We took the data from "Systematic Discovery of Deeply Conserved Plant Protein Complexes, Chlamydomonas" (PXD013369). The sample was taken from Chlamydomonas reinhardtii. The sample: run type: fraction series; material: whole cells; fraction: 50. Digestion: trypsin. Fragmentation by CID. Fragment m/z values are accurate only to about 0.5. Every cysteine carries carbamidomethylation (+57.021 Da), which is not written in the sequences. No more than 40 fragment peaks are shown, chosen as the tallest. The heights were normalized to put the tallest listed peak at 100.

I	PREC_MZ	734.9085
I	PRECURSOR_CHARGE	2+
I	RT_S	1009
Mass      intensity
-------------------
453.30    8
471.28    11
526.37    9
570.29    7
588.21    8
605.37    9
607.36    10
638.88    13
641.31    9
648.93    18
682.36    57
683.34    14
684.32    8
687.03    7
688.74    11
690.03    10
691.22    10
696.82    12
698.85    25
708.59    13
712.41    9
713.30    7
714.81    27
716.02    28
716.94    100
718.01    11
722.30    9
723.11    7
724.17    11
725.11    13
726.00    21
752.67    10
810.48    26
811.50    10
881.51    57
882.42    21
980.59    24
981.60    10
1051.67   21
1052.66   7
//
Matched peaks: b6-H2O = 471.28, y12^2+ = 526.37, b7-H2O = 570.29, b7 = 588.21, y14^2+ = 605.37, b8-H2O = 641.31, y15^2+ = 648.93, y8 = 682.36, y8 isotope = 683.34, precursor-H2O^2+ = 726.00, y9 = 810.48, y9 isotope = 811.50, y10 = 881.51, y10 isotope = 882.42, y11 = 980.59, y11 isotope = 981.60, y12 = 1051.67, y12 isotope = 1052.66
Best candidate: TASSAAVAKPAAAAGPK
Assignment confidence: 0.99
Modified residues: none; Monoisotopic mass: 1467.8045 Da; Share of listed intensity explained: 49%; Cleavages seen: 7 of 16; Source protein: BSD domain-containing protein (CHLRE_06g284000v5, A0A2K3DPU2); Position in protein: 566-582